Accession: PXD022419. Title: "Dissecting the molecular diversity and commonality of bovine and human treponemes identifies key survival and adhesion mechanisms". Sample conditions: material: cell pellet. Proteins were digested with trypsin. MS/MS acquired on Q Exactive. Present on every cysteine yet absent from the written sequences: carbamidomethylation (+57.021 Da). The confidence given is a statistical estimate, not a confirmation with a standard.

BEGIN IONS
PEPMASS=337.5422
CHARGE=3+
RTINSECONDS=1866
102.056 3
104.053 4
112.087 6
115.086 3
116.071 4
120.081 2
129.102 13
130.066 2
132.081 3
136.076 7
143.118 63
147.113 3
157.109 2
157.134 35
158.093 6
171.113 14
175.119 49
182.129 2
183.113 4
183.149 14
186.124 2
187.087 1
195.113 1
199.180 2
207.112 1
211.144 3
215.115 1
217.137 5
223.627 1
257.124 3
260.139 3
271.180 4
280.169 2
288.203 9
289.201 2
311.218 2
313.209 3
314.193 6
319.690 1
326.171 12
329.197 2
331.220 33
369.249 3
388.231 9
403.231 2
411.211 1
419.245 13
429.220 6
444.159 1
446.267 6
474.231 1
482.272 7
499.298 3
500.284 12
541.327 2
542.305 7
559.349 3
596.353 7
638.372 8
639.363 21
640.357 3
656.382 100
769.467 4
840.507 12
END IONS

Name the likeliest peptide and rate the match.
AVAIPIDRR (99%)

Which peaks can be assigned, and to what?
656.382 (y5) | 143.118 (a2) | 175.119 (y1) | 331.220 (y2) | 639.363 (y5-NH3) | 171.113 (b2) | 183.149 (IP-CO internal) | 840.507 (y7) | 326.171 (PID internal) | 638.372 (y5-H2O) | 542.305 (y4-NH3) | 482.272 (PIDR internal) | 112.087 (imm. R-NH3) | 314.193 (y2-NH3) | 158.093 (y1-NH3) | 429.220 (y3-NH3) | 769.467 (y6) | 313.209 (y2-H2O) | 211.144 (IP internal) | 157.109 (y1-H2O) | 280.169 (y4(2+)) | 215.115 (y3-NH3(2+)) | 319.690 (y5-H2O(2+)) | 223.627 (y3(2+))

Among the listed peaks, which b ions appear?
b2.

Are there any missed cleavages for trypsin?
The enzyme failed to cut after R8, giving a count of 1.

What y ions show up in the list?
y1, y2, y3, y4, y5, y6 and y7.

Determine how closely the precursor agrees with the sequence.
Error in ppm: +1.5 (calculated m/z 337.5417).